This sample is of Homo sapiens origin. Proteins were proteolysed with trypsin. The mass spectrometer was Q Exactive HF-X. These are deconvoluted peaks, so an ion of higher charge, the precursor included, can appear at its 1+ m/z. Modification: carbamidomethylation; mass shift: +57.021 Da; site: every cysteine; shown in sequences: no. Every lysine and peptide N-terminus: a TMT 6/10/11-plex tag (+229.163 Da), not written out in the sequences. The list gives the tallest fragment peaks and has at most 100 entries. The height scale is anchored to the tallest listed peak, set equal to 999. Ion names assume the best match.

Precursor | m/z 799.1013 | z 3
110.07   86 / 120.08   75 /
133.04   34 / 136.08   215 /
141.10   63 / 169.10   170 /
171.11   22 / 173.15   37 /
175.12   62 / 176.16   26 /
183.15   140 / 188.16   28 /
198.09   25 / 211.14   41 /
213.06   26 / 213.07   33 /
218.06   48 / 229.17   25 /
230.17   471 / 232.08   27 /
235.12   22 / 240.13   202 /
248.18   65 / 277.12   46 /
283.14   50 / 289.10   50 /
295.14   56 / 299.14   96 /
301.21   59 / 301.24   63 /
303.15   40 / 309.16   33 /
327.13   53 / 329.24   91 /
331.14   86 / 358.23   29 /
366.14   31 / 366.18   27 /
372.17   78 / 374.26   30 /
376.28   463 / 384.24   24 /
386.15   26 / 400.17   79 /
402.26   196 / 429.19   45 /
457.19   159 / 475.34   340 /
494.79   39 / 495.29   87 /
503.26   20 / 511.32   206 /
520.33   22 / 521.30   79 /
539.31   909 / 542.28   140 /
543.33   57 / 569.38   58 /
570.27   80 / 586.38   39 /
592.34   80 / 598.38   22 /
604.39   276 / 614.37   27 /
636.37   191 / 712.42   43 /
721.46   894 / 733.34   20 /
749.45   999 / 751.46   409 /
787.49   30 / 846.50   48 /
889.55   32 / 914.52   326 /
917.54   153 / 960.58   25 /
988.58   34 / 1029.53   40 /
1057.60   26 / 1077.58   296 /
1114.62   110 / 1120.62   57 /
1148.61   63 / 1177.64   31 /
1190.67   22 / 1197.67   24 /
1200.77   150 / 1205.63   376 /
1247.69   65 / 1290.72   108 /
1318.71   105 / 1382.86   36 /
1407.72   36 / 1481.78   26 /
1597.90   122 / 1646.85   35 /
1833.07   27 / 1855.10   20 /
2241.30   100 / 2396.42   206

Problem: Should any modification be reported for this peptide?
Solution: No modifications to list.

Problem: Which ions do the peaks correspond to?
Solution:
b5	749.45
b3	539.31
a5	721.46
intact tag	230.17
y1	376.28
y4	751.46
b10	1205.63
y2	475.34
y5	914.52
y6	1077.58
y3	604.39
imm(Y)	136.08
a3	511.32
PAA internal	240.13
b2	402.26
b4	636.37
PA internal	169.10
PAACG internal	457.19
b7	917.54
PI-CO internal	183.15
a11	1290.72
b11	1318.71
YY-CO internal	299.14
imm(H)	110.07
CGI internal	331.14
PAACGI internal	570.27
b3-H2O	521.30
PAAC internal	400.17
imm(F)	120.08
y8	1247.69
PA-CO internal	141.10
b9	1148.61
b1	301.21
a9	1120.62
YY internal	327.13
ACG internal	289.10
b6	846.50
CG internal	218.06
FE internal	277.12
PI internal	211.14
b8++	494.79
y3-H2O	586.38
y9	1407.72
y12	1646.85
b8	988.58
imm(C(cam))	133.04
a7	889.55
a10	1177.64
a2	374.26
AC internal	232.08
b12	1481.78
a8	960.58
b2-H2O	384.24
HP internal	235.12
y7	1190.67
GI internal	171.11

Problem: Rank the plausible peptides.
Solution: ATHPIPAACGIYYFEVK
How sure: confident
Other possibilities: none